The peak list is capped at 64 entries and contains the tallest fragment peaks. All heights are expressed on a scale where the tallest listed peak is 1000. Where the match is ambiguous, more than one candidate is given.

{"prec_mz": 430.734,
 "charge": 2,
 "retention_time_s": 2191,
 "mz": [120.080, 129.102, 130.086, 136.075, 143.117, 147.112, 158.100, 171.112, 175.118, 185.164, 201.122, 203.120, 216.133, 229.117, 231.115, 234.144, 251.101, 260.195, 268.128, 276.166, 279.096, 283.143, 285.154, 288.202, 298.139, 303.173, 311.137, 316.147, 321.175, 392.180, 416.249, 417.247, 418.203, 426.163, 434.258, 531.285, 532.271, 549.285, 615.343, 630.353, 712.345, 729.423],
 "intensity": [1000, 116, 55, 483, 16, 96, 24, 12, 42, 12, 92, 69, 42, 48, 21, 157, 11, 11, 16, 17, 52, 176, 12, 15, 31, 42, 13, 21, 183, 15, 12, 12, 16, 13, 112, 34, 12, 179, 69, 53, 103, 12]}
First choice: MVVLDAGR (high, 90%)
Chemical formula: C36H65N11O11S | Theoretical neutral mass: 859.4586 Da | Bonds covered: 6 of 7 | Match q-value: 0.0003 | Species: Mus musculus | Precursor neutral mass: 859.453 Da | Stretches of unproven order: A6-G7
Fragment annotation: 175.12 = y1, 203.12 = a2, 231.12 = b2, 303.17 = y3, 418.20 = y4, 531.29 = y5, 630.35 = y6, 729.42 = y7
Probably mixed in: FYDLSSK/2 at m/z 430.21, with 147.11 = y1, 234.14 = y2, 311.14 = b2, 321.18 = y3, 426.16 = b3, 434.26 = y4, 549.29 = y5, 712.35 = y6

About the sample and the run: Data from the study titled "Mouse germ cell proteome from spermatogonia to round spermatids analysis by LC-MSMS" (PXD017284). The analysed material came from Mus musculus. Experimental condition: material: male germ cells; fraction: fraction 2. Protein cleavage by trypsin. Tandem mass spectra were obtained on Q Exactive HF by means of HCD fragmentation.